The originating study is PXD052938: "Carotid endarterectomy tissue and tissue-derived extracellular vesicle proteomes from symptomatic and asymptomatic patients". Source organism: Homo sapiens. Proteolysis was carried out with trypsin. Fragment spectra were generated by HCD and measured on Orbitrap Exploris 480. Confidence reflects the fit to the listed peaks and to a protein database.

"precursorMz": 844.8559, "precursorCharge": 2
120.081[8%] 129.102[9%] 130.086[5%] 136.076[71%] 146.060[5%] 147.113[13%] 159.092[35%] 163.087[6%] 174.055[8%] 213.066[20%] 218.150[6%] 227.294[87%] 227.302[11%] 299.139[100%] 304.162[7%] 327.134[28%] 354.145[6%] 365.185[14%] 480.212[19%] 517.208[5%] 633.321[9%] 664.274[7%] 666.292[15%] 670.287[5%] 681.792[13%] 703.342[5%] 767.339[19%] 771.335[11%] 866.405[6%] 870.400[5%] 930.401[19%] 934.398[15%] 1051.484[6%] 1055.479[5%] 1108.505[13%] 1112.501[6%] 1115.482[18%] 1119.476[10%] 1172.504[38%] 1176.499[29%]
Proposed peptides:
1) YYW(kyn)GGQYTWDM(ox)AK 90%
Calculated monoisotopic mass: 1687.6977 Da | Error: -0.3 ppm | Matched intensity: 65% | Bond coverage: 10 of 12 | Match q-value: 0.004 | Protein: Fibrinogen beta chain (FGB, P02675) | Species: Homo sapiens | Neutral mass: 1687.697 Da | Residues whose order the peaks leave open: G5-Q6
Fragment ions: {"129.102": "y1-H2O", "130.086": "y1-NH3", "136.076": "Imm-Y", "147.113": "y1", "159.092": "Imm-W", "218.150": "y2", "299.139": "a2", "327.134": "b2", "354.145": "int. YW(kyn)", "365.185": "y3", "480.212": "y4", "517.208": "b3", "666.292": "y5", "681.792": "y11++", "703.342": "y6-CH4SO", "767.339": "y6", "866.405": "y7-CH4SO", "930.401": "y7", "1051.484": "y9-CH4SO", "1108.505": "y10-CH4SO", "1115.482": "y9", "1172.504": "y10"}